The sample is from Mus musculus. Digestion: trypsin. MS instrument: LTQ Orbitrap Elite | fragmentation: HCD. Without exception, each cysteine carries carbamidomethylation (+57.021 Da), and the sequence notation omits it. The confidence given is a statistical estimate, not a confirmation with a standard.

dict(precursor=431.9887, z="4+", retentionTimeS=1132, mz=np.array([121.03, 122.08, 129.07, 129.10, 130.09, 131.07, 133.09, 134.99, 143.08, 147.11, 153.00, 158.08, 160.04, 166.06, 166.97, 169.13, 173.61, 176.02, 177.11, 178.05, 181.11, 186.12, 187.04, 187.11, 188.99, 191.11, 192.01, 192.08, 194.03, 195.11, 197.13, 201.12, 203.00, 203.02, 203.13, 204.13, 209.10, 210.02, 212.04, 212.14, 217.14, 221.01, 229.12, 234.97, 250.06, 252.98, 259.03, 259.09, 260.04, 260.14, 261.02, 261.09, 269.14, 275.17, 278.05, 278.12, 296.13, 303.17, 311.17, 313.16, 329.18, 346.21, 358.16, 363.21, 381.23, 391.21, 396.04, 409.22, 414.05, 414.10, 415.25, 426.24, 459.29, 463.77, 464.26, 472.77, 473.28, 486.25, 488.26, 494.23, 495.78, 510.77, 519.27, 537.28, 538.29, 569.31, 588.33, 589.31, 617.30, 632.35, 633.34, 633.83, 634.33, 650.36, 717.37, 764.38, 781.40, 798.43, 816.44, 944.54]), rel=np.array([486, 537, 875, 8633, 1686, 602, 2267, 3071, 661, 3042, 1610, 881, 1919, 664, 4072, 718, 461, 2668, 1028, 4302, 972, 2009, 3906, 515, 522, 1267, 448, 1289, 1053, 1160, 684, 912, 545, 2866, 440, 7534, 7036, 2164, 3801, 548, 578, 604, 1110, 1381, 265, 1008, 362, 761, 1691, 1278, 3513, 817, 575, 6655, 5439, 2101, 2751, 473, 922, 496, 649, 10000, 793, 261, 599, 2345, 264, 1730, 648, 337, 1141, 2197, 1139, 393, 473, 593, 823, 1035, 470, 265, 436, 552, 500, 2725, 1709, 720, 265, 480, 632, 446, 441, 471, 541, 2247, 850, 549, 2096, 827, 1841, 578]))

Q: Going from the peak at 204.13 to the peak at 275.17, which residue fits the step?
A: The gap is 71.04, which matches alanine (A), residue mass 71.04.

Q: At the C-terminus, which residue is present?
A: That is lysine (K).

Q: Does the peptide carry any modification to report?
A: The answer is no.

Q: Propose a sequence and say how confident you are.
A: AHSIQIMKVEEIAAGK (prob. 0.99)

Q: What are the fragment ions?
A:
internal AG 129.07
y1-H2O 129.10
y1-NH3 130.09
internal AA 143.08
y1 147.11
y4++ 173.61
a2 181.11
y2-H2O 186.12
y2-NH3 187.11
internal SI 201.12
y2 204.13
b2 209.10
internal VE 229.12
internal EE 259.09
internal MK 260.14
b5++ 269.14
y3 275.17
b3-H2O 278.12
b3 296.13
y4-NH3 329.18
y4 346.21
internal VEE 358.16
a4 381.23
b7++ 391.21
b4 409.22
y5 459.29
y9-H2O++ 463.77
y9-NH3++ 464.26
y9++ 472.77
internal KVEE 486.25
b9-H2O++ 495.78
b5-H2O 519.27
b5 537.28
y10++ 538.29
b10++ 569.31
y6 588.33
b6-H2O 632.35
b11++ 633.83
b11++ M+1 634.33
b6 650.36
y7 717.37
b7-NH3 764.38
b7 781.40
y8-H2O 798.43
y8 816.44
y9 944.54

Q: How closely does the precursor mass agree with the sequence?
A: Error in ppm: -2.0 (calculated m/z 431.9895).

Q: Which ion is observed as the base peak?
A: The peak at m/z 346.21 is the ion y4, which here means the last 4 residues (AAGK), charge 1+.

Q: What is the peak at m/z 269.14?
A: You are looking at b5++ at m/z 269.14, which corresponds to the first 5 residues (AHSIQ), charge 2+.